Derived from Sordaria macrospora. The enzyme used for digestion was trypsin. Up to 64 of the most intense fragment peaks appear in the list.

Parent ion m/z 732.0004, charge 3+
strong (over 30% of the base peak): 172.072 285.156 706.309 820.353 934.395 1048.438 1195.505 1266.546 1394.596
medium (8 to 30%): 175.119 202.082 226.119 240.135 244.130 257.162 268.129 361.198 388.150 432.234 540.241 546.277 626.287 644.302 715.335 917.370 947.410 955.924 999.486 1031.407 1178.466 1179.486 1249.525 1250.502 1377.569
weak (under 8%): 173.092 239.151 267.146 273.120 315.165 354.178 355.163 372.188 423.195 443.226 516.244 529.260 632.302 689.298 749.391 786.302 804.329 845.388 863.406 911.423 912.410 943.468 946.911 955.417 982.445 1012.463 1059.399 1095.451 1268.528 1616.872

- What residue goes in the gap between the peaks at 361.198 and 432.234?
  The residue matching the gap of 71.036 is alanine (A), residue mass 71.037.

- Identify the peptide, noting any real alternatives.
  NGISNADKQAFNNNC(+57.02)NAWR - confident

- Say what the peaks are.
  * 175.119 = y1
* 361.198 = y2
* 432.234 = y3
* 546.277 = y4
* 706.309 = y5
* 820.353 = y6
* 934.395 = y7
* 1048.438 = y8
* 1195.505 = y9
* 1266.546 = y10
* 1394.596 = y11
* 955.417 = y16++
* 172.072 = b2
* 285.156 = b3
* 372.188 = b4
* 999.486 = b10
* 917.370 = y7-NH3
* 1031.407 = y8-NH3
* 1249.525 = y10-NH3
* 1377.569 = y11-NH3
* 689.298 = y11-NH3++
* 946.911 = y16-NH3++
* 267.146 = b3-H2O
* 268.129 = b3-NH3
* 354.178 = b4-H2O
* 355.163 = b4-NH3
* 540.241 = b6-NH3
* 911.423 = b9-NH3
* 257.162 = a3
* 202.082 = internal-SN
* 244.130 = internal-DK
* 273.120 = internal-SNA
* 315.165 = internal-ISN
* 388.150 = internal-SNAD
* 443.226 = internal-ADKQ

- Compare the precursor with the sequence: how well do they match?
  By calculation the m/z is 731.9996, which means an error of +1.1 ppm.